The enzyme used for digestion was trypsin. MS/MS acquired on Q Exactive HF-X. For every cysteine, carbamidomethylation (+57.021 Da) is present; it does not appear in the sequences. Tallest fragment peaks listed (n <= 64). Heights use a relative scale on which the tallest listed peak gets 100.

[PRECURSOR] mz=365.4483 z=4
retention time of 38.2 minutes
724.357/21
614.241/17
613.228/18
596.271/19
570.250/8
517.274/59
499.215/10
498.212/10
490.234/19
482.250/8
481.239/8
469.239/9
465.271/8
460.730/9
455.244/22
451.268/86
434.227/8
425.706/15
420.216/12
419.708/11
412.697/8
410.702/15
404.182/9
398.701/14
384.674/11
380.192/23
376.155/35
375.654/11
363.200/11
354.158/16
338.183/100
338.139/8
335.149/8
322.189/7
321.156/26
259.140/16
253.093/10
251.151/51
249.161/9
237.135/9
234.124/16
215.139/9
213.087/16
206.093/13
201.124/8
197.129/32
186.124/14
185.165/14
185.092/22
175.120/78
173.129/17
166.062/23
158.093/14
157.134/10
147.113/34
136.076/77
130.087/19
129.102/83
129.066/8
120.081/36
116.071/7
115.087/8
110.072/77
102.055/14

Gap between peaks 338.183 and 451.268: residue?
The gap comes to 113.085. The residue that fits is leucine or isoleucine (L/I), residue mass 113.084.

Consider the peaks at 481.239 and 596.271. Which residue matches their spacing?
Peak-to-peak difference 115.032; matches aspartate (D), residue mass 115.027.

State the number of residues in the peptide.
Its length is 12 residues.

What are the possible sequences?
LHETDKNVAIYR (confidence 99%)

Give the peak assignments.
y2+ at 338.18, y3+ at 451.27, y1+ at 175.12, imm Y at 136.08, imm H at 110.07, b2+ at 251.15, y2-NH3+ at 321.16, b3+ at 380.19, b6+ at 724.36, b5+ at 596.27, b7-H2O++ at 410.70, imm E at 102.06, y1-NH3+ at 158.09, b7++ at 419.71, b8-NH3++ at 460.73, b8++ at 469.24, b4+ at 481.24

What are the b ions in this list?
b2, b3, b4, b5, b6, b7 and b8.

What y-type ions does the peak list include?
y1, y2 and y3.